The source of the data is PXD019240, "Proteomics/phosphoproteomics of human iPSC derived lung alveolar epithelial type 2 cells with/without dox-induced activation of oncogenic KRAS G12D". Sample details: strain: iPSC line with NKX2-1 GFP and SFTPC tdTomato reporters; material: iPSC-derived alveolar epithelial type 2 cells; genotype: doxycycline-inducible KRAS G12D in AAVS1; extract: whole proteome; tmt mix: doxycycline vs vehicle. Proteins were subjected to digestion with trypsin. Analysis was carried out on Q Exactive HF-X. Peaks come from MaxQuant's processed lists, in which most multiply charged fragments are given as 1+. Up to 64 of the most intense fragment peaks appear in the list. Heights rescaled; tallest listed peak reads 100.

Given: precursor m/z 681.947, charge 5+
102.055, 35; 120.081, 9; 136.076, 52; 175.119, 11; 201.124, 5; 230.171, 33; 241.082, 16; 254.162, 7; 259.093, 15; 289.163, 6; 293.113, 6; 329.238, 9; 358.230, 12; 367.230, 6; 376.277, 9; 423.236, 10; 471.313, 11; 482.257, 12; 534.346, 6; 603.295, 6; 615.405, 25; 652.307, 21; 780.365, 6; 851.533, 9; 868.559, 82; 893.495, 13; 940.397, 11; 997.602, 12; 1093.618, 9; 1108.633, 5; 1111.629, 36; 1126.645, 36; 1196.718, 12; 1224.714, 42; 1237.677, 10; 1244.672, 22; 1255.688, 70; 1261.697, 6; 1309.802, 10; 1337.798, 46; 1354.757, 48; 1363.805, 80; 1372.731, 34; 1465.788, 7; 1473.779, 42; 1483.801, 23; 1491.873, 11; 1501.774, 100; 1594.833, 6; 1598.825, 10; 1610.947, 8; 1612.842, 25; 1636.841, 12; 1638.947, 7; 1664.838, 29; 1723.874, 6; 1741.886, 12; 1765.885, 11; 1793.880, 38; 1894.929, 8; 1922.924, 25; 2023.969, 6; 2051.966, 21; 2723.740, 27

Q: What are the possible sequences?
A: (tmt)-VTEGTIREEQEYEEEVEEEPRPAAK(tmt)
ID confidence: 0.99

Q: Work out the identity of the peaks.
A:
mz,ion
1501.774,b11
868.559,y6
1255.688,y9
136.076,Y immonium
1354.757,y10
1473.779,a11
1793.880,b13
1126.645,y8
102.055,E immonium
1372.731,b10
230.171,intact tag
1664.838,b12
1612.842,y12
1922.924,b14
615.405,y4
1483.801,y11
1244.672,b9
2051.966,b15
241.082,internal-EE-H2O
259.093,internal-EE
1636.841,a12
1741.886,y13
997.602,y7
1765.885,a13
1237.677,y9-H2O
329.238,b1
376.277,y1
851.533,y6-NH3
1894.929,a14
1465.788,y11-H2O
254.162,internal-PR
293.113,internal-EY
2023.969,a15
1594.833,y12-H2O
1723.874,y13-H2O
1108.633,y8-H2O